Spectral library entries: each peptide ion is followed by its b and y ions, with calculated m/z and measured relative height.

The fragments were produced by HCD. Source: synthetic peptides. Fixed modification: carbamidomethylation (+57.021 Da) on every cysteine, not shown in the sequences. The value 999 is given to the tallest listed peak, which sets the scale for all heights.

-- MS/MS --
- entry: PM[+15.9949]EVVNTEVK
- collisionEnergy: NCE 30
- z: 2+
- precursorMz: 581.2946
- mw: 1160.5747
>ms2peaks
147.113 (529) [y1] | 245.095 (649) [b2] | 246.181 (470) [y2] | 374.138 (280) [b3] | 375.224 (60) [y3] | 473.206 (300) [b4] | 476.271 (140) [y4] | 532.768 (170) [y9^2] |
572.275 (460) [b5] | 590.314 (260) [y5] | 686.318 (120) [b6] | 689.383 (500) [y6] | 787.365 (60) [b7] | 788.451 (400) [y7] | 916.408 (190) [b8] | 917.494 (999) [y8] |
1015.477 (30) [b9] | 1064.529 (420) [y9]

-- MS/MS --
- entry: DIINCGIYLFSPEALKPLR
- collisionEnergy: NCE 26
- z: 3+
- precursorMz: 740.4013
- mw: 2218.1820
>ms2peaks
175.119 (60) [y1] | 229.118 (480) [b2] | 342.202 (190) [b3] | 385.256 (80) [y3] | 456.245 (80) [b4] | 462.287 (70) [y8^2] | 505.803 (170) [y9^2] | 513.351 (30) [y4] |
579.338 (200) [y10^2] | 616.276 (100) [b5] | 635.880 (140) [y11^2] | 717.411 (739) [y12^2] | 773.953 (90) [y13^2] | 786.381 (50) [b7] | 802.464 (629) [y14^2] | 882.479 (529) [y15^2] |
923.567 (120) [y8] | 939.501 (999) [y16^2] | 996.043 (549) [y17^2] | 1010.599 (70) [y9] | 1157.668 (60) [y10]

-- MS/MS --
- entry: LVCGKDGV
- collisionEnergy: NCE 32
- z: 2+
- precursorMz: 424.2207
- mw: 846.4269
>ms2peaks
118.086 (20) [y1] | 175.108 (10) [y2] | 213.160 (200) [b2] | 290.135 (10) [y3] | 318.145 (110) [y6^2] | 367.679 (60) [y7^2] | 373.190 (20) [b3] | 418.230 (200) [y4] |
475.251 (370) [y5] | 635.282 (999) [y6] | 734.350 (160) [y7]